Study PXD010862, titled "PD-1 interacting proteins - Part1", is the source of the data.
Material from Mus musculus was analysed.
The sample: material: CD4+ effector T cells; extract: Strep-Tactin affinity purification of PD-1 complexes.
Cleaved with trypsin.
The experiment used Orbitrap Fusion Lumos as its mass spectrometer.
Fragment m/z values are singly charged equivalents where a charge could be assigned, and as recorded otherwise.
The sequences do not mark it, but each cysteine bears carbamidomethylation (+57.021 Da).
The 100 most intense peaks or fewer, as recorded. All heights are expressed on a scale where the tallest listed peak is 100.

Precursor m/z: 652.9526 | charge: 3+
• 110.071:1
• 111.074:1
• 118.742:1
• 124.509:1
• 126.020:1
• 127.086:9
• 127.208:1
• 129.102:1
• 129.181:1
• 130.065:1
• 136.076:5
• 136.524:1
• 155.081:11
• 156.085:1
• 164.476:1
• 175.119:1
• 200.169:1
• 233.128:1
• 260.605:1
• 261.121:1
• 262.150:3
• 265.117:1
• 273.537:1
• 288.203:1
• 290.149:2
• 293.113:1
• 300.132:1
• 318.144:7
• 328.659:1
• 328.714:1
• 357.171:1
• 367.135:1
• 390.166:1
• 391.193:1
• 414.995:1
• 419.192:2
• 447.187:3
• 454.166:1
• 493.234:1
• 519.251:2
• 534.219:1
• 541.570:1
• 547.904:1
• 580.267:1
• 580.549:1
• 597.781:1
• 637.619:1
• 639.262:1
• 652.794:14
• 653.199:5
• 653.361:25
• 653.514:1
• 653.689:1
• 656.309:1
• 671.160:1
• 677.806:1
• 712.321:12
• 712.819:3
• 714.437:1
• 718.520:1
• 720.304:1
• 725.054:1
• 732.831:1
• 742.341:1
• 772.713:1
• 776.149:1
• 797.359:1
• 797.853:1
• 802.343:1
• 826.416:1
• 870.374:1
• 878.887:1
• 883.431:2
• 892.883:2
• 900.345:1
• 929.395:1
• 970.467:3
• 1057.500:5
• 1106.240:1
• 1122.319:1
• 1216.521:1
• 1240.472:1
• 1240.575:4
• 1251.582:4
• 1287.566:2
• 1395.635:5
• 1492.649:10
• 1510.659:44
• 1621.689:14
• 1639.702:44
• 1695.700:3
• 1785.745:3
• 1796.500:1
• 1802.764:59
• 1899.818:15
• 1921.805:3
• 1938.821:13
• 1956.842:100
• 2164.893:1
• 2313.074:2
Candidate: GPYESGS(fo)GHSSGLGHQESR
Conf.: moderate, 70%
Other candidates: GPYES(fo)GSGHSSGLGHQESR, very low, 20%
Positional isomers that this scan does not fully resolve.
From protein: Hornerin (HRNR, Q86YZ3) | Protein's organism: Homo sapiens | Measured neutral mass: 1955.836 Da
Peak assignments under the best match:
y1+: 175.12
y2+: 262.15
y3+: 391.19
y4+: 519.25
y5+: 656.31
y5++: 328.66
y6++: 357.17
y7+: 826.42
y8+: 883.43
y9+: 970.47
y10+: 1057.50
y11++: 597.78
y12+: 1251.58
y14++: 712.32
y15+: 1510.66
y16+: 1639.70
y17+: 1802.76
y18+: 1899.82
b2+: 155.08
b3+: 318.14
b4+: 447.19
b5+: 534.22
b9+: 900.35
b17+: 1695.70
y15-H2O+: 1492.65
y16-H2O+: 1621.69
y17-NH3+: 1785.75
y17-H2O++: 892.88
b3-H2O+: 300.13
a2+: 127.09
a3+: 290.15
a4+: 419.19
parent+: 1956.84
int PY-CO: 233.13
int PY: 261.12
int YE-CO: 265.12
int YE: 293.11
int GS(fo)GH: 367.14
int PYE: 390.17
imm H: 110.07
imm Y: 136.08
imm H M+1: 111.07
b2+ M+1: 156.09
y14++ M+1: 712.82